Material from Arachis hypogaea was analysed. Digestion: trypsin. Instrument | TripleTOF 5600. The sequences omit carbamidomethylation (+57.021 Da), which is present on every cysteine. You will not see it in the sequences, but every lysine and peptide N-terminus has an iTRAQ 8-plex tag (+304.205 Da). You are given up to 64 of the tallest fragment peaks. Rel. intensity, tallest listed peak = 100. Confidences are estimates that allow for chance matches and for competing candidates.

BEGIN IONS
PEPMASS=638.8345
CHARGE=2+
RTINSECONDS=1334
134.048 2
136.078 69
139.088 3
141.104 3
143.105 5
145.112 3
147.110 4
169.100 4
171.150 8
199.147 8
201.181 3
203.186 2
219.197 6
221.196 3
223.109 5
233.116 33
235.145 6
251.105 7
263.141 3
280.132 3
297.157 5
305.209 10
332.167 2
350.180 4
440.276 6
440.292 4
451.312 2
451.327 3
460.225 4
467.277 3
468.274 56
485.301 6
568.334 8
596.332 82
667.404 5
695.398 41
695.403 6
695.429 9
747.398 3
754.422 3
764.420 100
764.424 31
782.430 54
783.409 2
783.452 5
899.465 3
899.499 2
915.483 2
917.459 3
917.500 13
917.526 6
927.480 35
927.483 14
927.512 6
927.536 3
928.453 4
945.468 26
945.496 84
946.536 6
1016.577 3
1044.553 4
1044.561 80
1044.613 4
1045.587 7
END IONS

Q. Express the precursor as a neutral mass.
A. Computed: 1275.654 Da. Method: (m/z − 1.00728) × 2.

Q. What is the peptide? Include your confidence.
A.
  YQVSYVVD	0.98

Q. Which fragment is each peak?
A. 468.274 b1; 596.332 b2; 695.403 b3; 782.430 b4; 945.496 b5; 1044.561 b6; 764.424 b4-18; 927.483 b5-18; 440.276 a1; 568.334 a2; 667.404 a3; 917.500 a5; 136.078 Imm-Y; 305.209 tag ion

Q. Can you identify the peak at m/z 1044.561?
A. m/z 1044.561 = b6; the first 6 residues (YQVSYV), charge 1+.